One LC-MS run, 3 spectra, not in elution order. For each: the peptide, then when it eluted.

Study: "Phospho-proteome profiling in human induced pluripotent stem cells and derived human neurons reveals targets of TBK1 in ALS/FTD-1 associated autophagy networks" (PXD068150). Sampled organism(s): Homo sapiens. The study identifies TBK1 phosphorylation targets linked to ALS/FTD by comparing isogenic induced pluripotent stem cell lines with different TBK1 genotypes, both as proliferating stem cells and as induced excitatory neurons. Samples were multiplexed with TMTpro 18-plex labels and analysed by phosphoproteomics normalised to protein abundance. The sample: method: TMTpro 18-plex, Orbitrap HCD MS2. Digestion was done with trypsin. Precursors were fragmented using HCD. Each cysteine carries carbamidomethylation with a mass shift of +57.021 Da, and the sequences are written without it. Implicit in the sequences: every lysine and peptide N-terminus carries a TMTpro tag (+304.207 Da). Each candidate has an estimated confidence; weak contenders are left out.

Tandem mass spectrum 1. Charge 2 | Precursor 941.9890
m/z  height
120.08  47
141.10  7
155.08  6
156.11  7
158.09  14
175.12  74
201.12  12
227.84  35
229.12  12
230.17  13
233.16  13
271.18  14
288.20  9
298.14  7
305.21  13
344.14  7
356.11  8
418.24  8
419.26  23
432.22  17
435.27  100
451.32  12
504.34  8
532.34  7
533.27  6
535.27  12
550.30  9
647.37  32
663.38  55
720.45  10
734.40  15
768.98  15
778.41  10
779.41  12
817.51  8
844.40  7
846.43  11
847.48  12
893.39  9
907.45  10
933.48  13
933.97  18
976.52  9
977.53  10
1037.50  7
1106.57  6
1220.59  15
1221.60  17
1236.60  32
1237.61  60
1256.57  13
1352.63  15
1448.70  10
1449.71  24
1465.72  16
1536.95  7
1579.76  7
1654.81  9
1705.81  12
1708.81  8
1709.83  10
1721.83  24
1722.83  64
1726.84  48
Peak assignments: 175.12 (y1), 288.20 (y2), 435.27 (y3), 550.30 (y4), 663.38 (y5), 778.41 (y6), 907.45 (y7), 1236.60 (y10), 419.26 (b1), 532.34 (b2), 647.37 (b3), 734.40 (b4), 847.48 (b5), 976.52 (b6), 1220.59 (b8), 1448.70 (b10), 158.09 (y1-NH3), 271.18 (y2-NH3), 418.24 (y3-NH3), 533.27 (y4-NH3), 504.34 (a2), 201.12 (int(SL)), 229.12 (int(LD)), 344.14 (int(DLD)), 120.08 (immonium F), 305.21 (whole tag), 977.53 (b6 isotope), 1221.60 (b8 isotope)
Best hit: NLDSLEEDLDFLR, confident, 99%
RT (min): 211.3

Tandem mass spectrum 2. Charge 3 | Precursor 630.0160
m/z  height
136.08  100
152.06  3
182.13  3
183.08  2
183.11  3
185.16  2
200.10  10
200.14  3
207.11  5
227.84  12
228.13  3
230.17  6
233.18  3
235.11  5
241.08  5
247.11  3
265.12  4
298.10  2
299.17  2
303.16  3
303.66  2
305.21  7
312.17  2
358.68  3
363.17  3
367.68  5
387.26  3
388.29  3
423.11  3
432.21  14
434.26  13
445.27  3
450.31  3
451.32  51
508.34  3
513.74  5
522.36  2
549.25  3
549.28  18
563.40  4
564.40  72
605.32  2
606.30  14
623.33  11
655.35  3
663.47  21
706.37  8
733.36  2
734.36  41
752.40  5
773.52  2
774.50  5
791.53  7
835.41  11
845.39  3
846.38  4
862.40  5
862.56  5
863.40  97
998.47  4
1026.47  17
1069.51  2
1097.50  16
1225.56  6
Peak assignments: 451.32 (y1), 564.40 (y2), 663.47 (y3), 791.53 (y4), 862.56 (y5), 434.26 (b1), 549.28 (b2), 606.30 (b3), 734.36 (b4), 863.40 (b5), 1026.47 (b6), 1097.50 (b7), 1225.56 (b8), 773.52 (y4-H2O), 774.50 (y4-NH3), 845.39 (b5-H2O), 846.38 (b5-NH3), 706.37 (a4), 835.41 (a5), 998.47 (a6), 1069.51 (a7), 200.10 (int(AQ)), 200.14 (int(QV-CO)), 207.11 (int(YA-CO)), 228.13 (int(QV)), 235.11 (int(YA)), 299.17 (int(AQV)), 363.17 (int(YAQ)), 136.08 (immonium Y), 305.21 (whole tag)
Best hit: EDGQEYAQVIK, confident, 99%
RT (min): 132.5

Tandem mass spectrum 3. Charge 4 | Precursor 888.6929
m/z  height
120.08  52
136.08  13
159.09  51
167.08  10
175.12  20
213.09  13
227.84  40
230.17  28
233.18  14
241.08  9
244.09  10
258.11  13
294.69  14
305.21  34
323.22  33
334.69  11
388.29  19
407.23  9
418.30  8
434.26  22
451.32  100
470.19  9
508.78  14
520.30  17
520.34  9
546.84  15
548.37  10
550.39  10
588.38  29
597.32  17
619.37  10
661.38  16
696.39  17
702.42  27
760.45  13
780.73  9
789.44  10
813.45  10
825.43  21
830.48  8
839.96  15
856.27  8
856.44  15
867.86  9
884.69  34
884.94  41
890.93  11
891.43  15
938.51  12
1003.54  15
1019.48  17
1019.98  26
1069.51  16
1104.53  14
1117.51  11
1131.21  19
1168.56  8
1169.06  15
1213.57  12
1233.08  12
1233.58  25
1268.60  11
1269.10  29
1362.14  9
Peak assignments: 451.32 (y1), 588.38 (y2), 294.69 (y2^2+), 702.42 (y3), 830.48 (y4), 508.78 (y5^2+), 434.26 (b1), 597.32 (b2), 696.39 (b3), 825.43 (b4), 938.51 (b5), 1213.57 (b7), 890.93 (b13^2+), 1019.48 (b15^2+), 1104.53 (b17^2+), 1168.56 (b18^2+), 1233.08 (b19^2+), 1268.60 (b20^2+), 813.45 (y4-NH3), 407.23 (y4-NH3^2+), 258.11 (int(DAA)), 470.19 (int(PDQE)), 136.08 (immonium Y), 159.09 (immonium W), 305.21 (whole tag), 891.43 (b13^2+ isotope), 1019.98 (b15^2+ isotope), 1169.06 (b18^2+ isotope), 1233.58 (b19^2+ isotope), 1269.10 (b20^2+ isotope)
Best hit: EYVELCDAAGRPDQEVAQEAWQNHK, confident, 99%
RT (min): 145.4